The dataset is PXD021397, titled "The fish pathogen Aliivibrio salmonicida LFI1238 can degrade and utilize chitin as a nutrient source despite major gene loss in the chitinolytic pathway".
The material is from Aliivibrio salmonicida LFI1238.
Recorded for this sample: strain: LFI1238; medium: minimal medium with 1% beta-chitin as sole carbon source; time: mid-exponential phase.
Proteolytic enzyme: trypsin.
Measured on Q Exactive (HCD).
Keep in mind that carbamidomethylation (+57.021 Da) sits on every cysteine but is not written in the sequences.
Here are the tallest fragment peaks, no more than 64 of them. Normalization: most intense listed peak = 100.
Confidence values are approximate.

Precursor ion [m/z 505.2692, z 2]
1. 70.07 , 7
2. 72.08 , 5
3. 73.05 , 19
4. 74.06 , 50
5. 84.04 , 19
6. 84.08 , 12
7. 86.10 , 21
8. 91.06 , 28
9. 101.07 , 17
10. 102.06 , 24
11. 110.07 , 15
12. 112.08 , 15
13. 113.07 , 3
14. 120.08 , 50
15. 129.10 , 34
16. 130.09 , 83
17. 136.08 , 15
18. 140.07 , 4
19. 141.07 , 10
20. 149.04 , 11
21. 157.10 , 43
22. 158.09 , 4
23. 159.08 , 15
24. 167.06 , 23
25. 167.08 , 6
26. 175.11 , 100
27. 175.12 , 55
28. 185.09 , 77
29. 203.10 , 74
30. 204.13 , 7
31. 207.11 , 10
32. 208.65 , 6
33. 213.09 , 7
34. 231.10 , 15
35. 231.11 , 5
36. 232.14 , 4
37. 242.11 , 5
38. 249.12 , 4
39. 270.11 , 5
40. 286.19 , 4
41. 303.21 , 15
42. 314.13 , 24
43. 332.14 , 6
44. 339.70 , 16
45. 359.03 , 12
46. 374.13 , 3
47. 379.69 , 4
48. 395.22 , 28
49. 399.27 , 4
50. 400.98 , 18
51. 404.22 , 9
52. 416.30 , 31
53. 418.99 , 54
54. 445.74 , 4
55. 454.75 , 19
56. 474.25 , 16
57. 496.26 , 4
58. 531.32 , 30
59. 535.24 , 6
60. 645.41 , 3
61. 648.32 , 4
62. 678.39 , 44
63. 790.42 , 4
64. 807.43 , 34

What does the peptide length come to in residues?
Residues: 8.

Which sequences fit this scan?
TTEFDIKR (0.99)

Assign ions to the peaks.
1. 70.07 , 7 none
2. 72.08 , 5 none
3. 73.05 , 19 none
4. 74.06 , 50 a1
5. 84.04 , 19 imm. E-H2O
6. 84.08 , 12 imm. K-NH3
7. 86.10 , 21 imm. L/I
8. 91.06 , 28 none
9. 101.07 , 17 none
10. 102.06 , 24 imm. E
11. 110.07 , 15 none
12. 112.08 , 15 none
13. 113.07 , 3 none
14. 120.08 , 50 imm. F
15. 129.10 , 34 none
16. 130.09 , 83 none
17. 136.08 , 15 none
18. 140.07 , 4 none
19. 141.07 , 10 none
20. 149.04 , 11 none
21. 157.10 , 43 none
22. 158.09 , 4 y1-NH3
23. 159.08 , 15 none
24. 167.06 , 23 none
25. 167.08 , 6 none
26. 175.11 , 100 a2
27. 175.12 , 55 y1
28. 185.09 , 77 b2-H2O
29. 203.10 , 74 b2
30. 204.13 , 7 none
31. 207.11 , 10 none
32. 208.65 , 6 none
33. 213.09 , 7 internal-TE-H2O
34. 231.10 , 15 internal-TE
35. 231.11 , 5 none
36. 232.14 , 4 none
37. 242.11 , 5 none
38. 249.12 , 4 none
39. 270.11 , 5 none
40. 286.19 , 4 y2-NH3
41. 303.21 , 15 y2
42. 314.13 , 24 b3-H2O
43. 332.14 , 6 b3
44. 339.70 , 16 y5^2
45. 359.03 , 12 none
46. 374.13 , 3 none
47. 379.69 , 4 none
48. 395.22 , 28 y6-H2O^2
49. 399.27 , 4 y3-NH3
50. 400.98 , 18 none
51. 404.22 , 9 y6^2
52. 416.30 , 31 y3
53. 418.99 , 54 none
54. 445.74 , 4 y7-H2O^2
55. 454.75 , 19 y7^2
56. 474.25 , 16 none
57. 496.26 , 4 precursor-H2O^2
58. 531.32 , 30 y4
59. 535.24 , 6 none
60. 645.41 , 3 none
61. 648.32 , 4 none
62. 678.39 , 44 y5
63. 790.42 , 4 none
64. 807.43 , 34 y6

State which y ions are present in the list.
y1, y2, y3, y4, y5, y6 and y7.

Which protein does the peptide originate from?
Bifunctional purine biosynthesis protein PurH (purH, B6ENA8), residues 375 to 382.

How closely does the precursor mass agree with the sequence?
Against the calculated m/z of 505.2693, the error is -0.2 ppm.